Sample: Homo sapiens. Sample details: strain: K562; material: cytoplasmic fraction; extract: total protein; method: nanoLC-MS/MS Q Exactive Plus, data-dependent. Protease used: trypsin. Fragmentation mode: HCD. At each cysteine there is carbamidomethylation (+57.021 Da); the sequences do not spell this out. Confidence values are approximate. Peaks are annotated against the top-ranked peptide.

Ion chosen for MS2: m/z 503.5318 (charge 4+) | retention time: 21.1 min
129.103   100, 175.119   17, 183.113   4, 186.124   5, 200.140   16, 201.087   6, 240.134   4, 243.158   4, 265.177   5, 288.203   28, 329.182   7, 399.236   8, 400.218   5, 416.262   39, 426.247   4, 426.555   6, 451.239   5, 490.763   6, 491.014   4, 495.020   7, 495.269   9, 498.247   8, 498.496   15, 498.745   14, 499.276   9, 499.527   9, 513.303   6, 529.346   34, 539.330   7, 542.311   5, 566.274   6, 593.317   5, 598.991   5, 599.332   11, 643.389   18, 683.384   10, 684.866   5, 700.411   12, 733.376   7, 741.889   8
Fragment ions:
175.119 y1 +R
288.203 y2 +L
416.262 y3 +Q
529.346 y4 +L
265.177 y4++
643.389 y5 +N
700.411 y6 +G
200.140 b2 +AK
329.182 b3 +E
400.218 b4 +A
513.303 b5 +L
542.311 b11++
599.332 b12++ +N
684.866 b14++ +NG
741.889 b15++ +N
399.236 y3-NH3
683.384 y6-NH3
183.113 b2-NH3
733.376 b15-NH3++
499.276 prec-NH3++++
186.124 GK internal
201.087 EA internal
499.527 prec-NH3++++ 13C
Ranking:
* AKEALGKAKDANNGNLQLR, near certain
Chemical formula: C84H147N29O28
Error: +0.5 ppm
Residues whose order the peaks leave open: A1-K2, G6-A11